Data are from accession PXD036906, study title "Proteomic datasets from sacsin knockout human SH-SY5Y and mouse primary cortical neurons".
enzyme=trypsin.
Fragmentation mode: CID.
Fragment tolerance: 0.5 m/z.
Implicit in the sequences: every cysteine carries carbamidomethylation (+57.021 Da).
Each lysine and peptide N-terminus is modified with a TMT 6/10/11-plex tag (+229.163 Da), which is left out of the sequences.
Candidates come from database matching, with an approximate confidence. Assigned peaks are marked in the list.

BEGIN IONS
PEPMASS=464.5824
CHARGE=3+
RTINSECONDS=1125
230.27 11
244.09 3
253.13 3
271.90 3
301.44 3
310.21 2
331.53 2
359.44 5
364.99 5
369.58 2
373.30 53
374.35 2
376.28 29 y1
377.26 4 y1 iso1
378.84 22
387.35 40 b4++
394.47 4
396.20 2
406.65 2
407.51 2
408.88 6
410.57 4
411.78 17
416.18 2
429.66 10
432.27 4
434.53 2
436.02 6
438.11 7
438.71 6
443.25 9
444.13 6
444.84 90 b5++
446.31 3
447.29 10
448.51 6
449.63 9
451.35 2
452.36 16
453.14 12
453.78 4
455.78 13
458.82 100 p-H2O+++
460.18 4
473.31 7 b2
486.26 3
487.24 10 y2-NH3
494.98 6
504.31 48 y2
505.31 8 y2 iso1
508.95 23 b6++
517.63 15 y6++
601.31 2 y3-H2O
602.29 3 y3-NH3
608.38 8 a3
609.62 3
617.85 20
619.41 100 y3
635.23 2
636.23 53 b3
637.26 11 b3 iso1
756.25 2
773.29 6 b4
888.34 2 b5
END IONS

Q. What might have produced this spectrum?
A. ENYHDQK
Reliability: near certain